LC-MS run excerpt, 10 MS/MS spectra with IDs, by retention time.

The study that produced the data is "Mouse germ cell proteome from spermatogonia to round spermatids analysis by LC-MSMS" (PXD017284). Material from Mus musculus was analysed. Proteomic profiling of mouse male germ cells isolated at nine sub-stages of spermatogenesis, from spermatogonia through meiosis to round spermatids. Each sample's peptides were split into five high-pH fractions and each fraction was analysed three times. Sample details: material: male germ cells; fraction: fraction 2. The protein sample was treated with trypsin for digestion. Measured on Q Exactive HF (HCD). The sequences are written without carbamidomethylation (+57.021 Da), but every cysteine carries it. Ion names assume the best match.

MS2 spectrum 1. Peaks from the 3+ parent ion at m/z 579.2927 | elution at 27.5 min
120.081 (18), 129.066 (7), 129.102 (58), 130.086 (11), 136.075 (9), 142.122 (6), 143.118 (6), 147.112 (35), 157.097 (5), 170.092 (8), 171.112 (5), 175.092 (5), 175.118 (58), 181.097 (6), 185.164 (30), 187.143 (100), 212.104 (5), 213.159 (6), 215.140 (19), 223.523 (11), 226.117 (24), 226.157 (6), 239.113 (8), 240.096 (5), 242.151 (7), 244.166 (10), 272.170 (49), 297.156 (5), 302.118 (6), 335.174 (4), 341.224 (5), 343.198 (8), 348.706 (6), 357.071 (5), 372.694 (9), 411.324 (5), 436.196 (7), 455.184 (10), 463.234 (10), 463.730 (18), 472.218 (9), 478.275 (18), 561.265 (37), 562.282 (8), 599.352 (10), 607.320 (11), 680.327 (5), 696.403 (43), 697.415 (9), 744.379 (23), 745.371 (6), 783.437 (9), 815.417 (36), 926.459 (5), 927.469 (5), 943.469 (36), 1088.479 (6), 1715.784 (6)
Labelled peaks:
m/z 147.112: y1 +K
m/z 599.352: y6
m/z 696.403: y7 +P
m/z 348.706: y7++
m/z 783.437: y8 +S
m/z 472.218: b4
m/z 129.102: y1-H2O
m/z 130.086: y1-NH3
m/z 239.113: b2-H2O
m/z 240.096: b2-NH3
m/z 455.184: b4-NH3
Peptide call: QQNTPQAANSPPNIGAK
Est. probability: 0.90
Formula: C72H118N24O26 | Neutral mass: 1734.856 Da
Likely also present: TIQAHEGFVR, charge 2, m/z 579.30; its peaks: y1 175.118, b2 215.140, b3 343.198, y4 478.275, y5 607.320, y6 744.379, y7 815.417, y8 943.469

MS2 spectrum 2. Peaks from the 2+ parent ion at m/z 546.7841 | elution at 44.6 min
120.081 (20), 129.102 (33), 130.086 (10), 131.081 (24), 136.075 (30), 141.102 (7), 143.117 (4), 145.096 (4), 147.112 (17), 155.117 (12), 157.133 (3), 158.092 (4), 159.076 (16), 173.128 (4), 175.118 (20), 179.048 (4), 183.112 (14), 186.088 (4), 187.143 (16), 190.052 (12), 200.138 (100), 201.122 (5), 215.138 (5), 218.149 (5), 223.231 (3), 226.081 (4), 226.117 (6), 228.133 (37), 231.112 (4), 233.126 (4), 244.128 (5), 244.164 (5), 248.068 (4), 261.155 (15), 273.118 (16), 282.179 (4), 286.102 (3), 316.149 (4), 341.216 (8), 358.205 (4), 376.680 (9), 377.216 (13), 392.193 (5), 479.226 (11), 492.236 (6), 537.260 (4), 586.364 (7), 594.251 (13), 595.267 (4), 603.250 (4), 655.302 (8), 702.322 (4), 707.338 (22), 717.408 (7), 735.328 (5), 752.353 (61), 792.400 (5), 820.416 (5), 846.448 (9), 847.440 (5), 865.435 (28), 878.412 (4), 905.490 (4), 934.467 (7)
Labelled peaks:
m/z 175.118: y1 +R
m/z 377.216: y3 +TT
m/z 492.236: y4 +D
m/z 655.302: y5 +Y
m/z 752.353: y6 +P
m/z 376.680: y6++
m/z 865.435: y7 +L
m/z 228.133: b2 +NI
m/z 341.216: b3 +L
m/z 158.092: y1-NH3
m/z 735.328: y6-NH3
m/z 200.138: a2
m/z 136.075: imm(Y)
Peptide call: NILPYDTTR
Est. probability: 0.99
Formula: C48H77N13O16 | Neutral mass: 1091.554 Da
Likely also present: SANILDSMNK, charge 2, m/z 546.77; its peaks: y1 147.112, b2 159.076, y2 261.155, b3 273.118, y3 392.193, y4 479.226, y5 594.251, y6 707.338, y7 820.416, y8 934.467

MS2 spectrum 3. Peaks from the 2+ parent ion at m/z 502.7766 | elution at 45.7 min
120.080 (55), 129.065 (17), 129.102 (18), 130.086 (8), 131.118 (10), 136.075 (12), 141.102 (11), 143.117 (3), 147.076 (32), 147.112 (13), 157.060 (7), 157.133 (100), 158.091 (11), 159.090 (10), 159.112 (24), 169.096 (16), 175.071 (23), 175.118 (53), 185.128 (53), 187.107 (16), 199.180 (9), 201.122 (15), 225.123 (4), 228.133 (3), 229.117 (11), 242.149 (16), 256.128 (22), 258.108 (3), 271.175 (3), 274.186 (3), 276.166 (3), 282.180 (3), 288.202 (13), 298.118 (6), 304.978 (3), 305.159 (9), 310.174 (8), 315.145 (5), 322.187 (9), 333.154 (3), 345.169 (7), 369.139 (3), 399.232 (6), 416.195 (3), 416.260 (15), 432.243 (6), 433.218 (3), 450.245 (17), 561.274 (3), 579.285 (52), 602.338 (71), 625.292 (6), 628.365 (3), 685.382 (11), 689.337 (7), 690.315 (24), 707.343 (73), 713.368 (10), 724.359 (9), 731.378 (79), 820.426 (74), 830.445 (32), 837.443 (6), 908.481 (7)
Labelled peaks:
m/z 175.118: y1 +R
m/z 322.187: y2 +F
m/z 450.245: y3 +Q
m/z 579.285: y4 +E
m/z 707.343: y5 +Q
m/z 820.426: y6 +L
m/z 185.128: b2 +AL
m/z 158.091: y1-NH3
m/z 305.159: y2-NH3
m/z 433.218: y3-NH3
m/z 561.274: y4-H2O
m/z 689.337: y5-H2O
m/z 690.315: y5-NH3
m/z 345.169: y5-H2O++
m/z 157.133: a2
m/z 242.149: internal LQ
m/z 258.108: internal QE
m/z 120.080: imm(F)
Peptide call: ALLQEQFR
Est. probability: 0.99
Formula: C45H73N13O13 | Neutral mass: 1003.539 Da
Likely also present: SSVEWQIR, charge 2, m/z 502.76; its peaks: b2 175.071, y2 288.202, y3 416.260, y4 602.338, y5 731.378, y6 830.445

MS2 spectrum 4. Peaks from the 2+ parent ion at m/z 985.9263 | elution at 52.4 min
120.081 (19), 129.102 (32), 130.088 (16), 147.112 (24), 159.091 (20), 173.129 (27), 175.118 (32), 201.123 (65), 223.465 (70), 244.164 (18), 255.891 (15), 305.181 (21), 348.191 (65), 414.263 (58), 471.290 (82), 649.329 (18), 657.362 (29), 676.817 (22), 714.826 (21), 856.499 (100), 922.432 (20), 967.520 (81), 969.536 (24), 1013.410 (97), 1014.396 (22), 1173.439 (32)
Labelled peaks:
m/z 175.118: y1 +R
m/z 1013.410: y8
m/z 1173.439: y9 +C
m/z 201.123: b2 +TV
m/z 348.191: b3 +F
m/z 173.129: a2
m/z 120.081: imm(F)
Peptide call: TVFVVDHCPYMAESCR
Est. probability: 0.90
Formula: C84H127N23O26S3 | Neutral mass: 1969.838 Da

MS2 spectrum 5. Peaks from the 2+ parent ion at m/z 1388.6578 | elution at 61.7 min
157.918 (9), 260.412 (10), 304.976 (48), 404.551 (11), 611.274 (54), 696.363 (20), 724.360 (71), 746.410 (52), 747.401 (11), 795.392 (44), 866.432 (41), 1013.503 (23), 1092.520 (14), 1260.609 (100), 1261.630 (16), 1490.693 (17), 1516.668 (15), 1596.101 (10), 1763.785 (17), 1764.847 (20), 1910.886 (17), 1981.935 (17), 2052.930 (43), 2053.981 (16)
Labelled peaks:
m/z 746.410: y7
m/z 1092.520: y11
m/z 1260.609: y13 +PA
m/z 1490.693: y15 +TE
m/z 1763.785: y17 +CL
m/z 1910.886: y18 +F
m/z 1981.935: y19 +A
m/z 2052.930: y20 +A
m/z 611.274: b6
m/z 724.360: b7 +I
m/z 795.392: b8 +A
m/z 866.432: b9 +A
m/z 1013.503: b10 +F
m/z 696.363: a7
Peptide call: LSSGEHIAAFCLTEPASGSDAASIQTR
Est. probability: 0.90
Formula: C116H186N34O43S | Neutral mass: 2775.301 Da

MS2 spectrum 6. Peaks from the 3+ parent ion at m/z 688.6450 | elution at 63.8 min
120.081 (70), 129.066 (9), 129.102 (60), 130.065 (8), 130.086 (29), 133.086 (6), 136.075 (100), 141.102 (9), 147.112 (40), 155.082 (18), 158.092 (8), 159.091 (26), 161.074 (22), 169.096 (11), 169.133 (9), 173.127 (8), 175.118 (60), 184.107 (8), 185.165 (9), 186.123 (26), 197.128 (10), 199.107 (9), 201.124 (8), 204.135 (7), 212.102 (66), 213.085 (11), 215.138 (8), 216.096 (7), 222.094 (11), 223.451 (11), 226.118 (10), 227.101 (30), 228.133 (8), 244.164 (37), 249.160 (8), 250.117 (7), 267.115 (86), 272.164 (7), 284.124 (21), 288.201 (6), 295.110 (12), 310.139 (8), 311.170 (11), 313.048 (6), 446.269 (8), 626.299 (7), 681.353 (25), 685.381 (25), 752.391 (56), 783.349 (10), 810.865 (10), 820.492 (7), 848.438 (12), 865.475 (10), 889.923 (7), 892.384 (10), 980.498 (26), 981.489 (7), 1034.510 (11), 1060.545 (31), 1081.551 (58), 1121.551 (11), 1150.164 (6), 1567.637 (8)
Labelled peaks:
m/z 147.112: y1 +K
m/z 244.164: y2 +P
m/z 685.381: y6
m/z 848.438: y7 +Y
m/z 1034.510: y8 +W
m/z 1121.551: y9 +S
m/z 783.349: y13++
m/z 889.923: y15++ +NV
m/z 129.102: y1-H2O
m/z 130.086: y1-NH3
m/z 161.074: a2
m/z 311.170: internal PNV
m/z 136.075: imm(Y)
m/z 159.091: imm(W)
Peptide call: GMPNVEDAESWYGRPMPK
Est. probability: 0.90
Formula: C90H134N24O28S2 | Neutral mass: 2062.913 Da

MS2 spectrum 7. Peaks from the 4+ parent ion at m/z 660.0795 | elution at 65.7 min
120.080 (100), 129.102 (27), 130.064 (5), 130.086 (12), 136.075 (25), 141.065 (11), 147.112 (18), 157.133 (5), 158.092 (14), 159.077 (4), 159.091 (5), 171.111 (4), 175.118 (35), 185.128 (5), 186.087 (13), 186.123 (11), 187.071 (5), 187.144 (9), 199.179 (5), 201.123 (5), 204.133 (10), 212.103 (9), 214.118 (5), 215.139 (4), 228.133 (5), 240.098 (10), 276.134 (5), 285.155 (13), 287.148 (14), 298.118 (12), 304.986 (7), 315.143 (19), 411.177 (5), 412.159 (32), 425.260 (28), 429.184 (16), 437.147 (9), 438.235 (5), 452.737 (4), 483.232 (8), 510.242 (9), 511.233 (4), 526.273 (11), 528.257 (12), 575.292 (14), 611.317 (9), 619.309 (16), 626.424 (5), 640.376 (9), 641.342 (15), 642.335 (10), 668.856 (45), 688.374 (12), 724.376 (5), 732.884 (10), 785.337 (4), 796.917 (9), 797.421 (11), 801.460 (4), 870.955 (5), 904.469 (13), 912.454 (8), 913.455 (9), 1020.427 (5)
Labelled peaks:
m/z 175.118: y1 +R
m/z 425.260: y3 +HI
m/z 913.455: y7
m/z 668.856: y11++
m/z 732.884: y12++ +Q
m/z 796.917: y13++ +Q
m/z 186.087: b2 +NA
m/z 285.155: b3 +V
m/z 785.337: b7
m/z 526.273: y8-H2O++
m/z 724.376: y12-NH3++
m/z 158.092: a2
m/z 120.080: imm(F)
m/z 797.421: y13++ 13C
Peptide call: NAVQQEDLFQQPGLRPEFDHIR
Est. probability: 0.90
Formula: C116H177N35O36 | Neutral mass: 2636.289 Da

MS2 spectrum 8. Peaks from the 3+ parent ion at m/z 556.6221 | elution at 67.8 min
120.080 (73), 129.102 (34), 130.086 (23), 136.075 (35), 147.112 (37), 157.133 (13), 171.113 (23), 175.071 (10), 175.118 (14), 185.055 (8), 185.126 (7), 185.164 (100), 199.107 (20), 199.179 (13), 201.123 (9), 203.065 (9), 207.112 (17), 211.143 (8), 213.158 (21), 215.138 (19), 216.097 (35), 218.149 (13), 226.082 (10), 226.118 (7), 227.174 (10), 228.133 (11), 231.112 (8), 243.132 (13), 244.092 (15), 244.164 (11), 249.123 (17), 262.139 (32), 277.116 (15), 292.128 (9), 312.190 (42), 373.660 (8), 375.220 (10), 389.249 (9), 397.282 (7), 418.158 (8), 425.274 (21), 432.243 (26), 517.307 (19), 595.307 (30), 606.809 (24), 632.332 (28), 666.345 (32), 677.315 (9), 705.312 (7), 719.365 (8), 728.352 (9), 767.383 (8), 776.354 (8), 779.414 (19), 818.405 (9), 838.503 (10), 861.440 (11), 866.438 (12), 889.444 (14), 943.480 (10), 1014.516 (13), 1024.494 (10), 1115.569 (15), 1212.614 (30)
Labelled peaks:
m/z 147.112: y1 +K
m/z 262.139: y2 +D
m/z 1212.614: y10
m/z 606.809: y10++
m/z 728.352: y12++ +NE
m/z 213.158: b2 +VL
m/z 129.102: y1-H2O
m/z 130.086: y1-NH3
m/z 185.164: a2
m/z 136.075: imm(Y)
Peptide call: VLNEDRYSSTIKDK
Est. probability: 0.90
Formula: C71H118N20O26 | Neutral mass: 1666.844 Da

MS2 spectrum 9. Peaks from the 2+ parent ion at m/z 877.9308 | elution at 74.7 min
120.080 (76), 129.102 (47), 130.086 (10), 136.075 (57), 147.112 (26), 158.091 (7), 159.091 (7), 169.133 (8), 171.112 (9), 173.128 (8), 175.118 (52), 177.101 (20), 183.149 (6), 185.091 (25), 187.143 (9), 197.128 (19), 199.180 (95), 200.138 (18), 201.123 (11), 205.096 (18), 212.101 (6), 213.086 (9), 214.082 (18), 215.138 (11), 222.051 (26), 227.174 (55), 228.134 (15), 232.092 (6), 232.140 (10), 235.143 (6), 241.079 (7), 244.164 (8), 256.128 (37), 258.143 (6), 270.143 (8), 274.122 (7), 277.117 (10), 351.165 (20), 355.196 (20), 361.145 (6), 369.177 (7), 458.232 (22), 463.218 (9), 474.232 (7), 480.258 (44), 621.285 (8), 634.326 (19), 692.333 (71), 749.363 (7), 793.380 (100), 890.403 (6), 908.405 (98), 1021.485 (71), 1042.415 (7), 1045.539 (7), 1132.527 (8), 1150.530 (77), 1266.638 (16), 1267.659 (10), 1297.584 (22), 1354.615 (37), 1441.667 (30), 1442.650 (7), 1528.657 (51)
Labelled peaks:
m/z 175.118: y1 +R
m/z 232.140: y2 +G
m/z 480.258: y4 +TF
m/z 692.333: y6 +PD
m/z 793.380: y7 +T
m/z 908.405: y8 +D
m/z 1021.485: y9 +I
m/z 1150.530: y10 +E
m/z 1297.584: y11 +F
m/z 1354.615: y12 +G
m/z 1441.667: y13 +S
m/z 227.174: b2 +LL
m/z 158.091: y1-NH3
m/z 890.403: y8-H2O
m/z 1132.527: y10-H2O
m/z 199.180: a2
m/z 173.128: internal LS-CO
m/z 177.101: internal GF-CO
m/z 185.091: internal PD-CO
m/z 201.123: internal LS
m/z 205.096: internal GF
m/z 213.086: internal PD
m/z 214.082: internal SSG-H2O
m/z 232.092: internal SSG
m/z 277.117: internal FE
m/z 120.080: imm(F)
Peptide call: LLSSGFEIDTPDTFGR
Est. probability: 0.99
Formula: C78H119N19O27 | Neutral mass: 1753.847 Da

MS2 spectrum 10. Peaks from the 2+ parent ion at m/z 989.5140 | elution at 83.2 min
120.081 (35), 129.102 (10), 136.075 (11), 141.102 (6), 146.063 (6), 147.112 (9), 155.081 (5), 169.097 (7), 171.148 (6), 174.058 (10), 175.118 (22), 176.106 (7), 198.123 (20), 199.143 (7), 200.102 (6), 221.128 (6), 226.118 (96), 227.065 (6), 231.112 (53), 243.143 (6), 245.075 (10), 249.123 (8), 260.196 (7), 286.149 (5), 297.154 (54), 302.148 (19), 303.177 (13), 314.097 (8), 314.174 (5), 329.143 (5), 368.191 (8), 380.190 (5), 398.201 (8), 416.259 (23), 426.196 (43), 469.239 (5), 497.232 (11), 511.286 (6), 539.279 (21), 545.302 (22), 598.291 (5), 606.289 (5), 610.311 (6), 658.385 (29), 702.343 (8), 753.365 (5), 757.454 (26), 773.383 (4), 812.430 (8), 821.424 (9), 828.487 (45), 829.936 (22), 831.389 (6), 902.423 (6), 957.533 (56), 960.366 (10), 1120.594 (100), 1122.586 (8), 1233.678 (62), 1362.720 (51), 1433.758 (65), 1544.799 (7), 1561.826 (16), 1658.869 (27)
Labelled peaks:
m/z 175.118: y1 +R
m/z 303.177: y2 +Q
m/z 416.259: y3 +I
m/z 545.302: y4 +E
m/z 658.385: y5 +L
m/z 757.454: y6 +V
m/z 828.487: y7 +A
m/z 957.533: y8 +E
m/z 1120.594: y9 +Y
m/z 1233.678: y10 +L
m/z 1362.720: y11 +E
m/z 1561.826: y13 +QA
m/z 1658.869: y14 +P
m/z 829.936: y14++
m/z 249.123: b2 +FT
m/z 286.149: y2-NH3
m/z 1544.799: y13-NH3
m/z 821.424: y14-NH3++
m/z 231.112: b2-H2O
m/z 302.148: b3-H2O
m/z 598.291: b6-H2O
m/z 221.128: a2
m/z 141.102: internal AP-CO
m/z 169.097: internal AP
m/z 198.123: internal PQ-CO
m/z 200.102: internal QA
m/z 226.118: internal PQ
m/z 297.154: internal APQ
m/z 329.143: internal QAE
m/z 368.191: internal APQA
m/z 398.201: internal TAPQ
m/z 426.196: internal PQAE
m/z 539.279: internal PQAEL
m/z 702.343: internal PQAELY
m/z 120.081: imm(F)
m/z 136.075: imm(Y)
Peptide call: FTAPQAELYEAVLEIQR
Est. probability: 0.99
Formula: C90H140N22O28 | Neutral mass: 1977.013 Da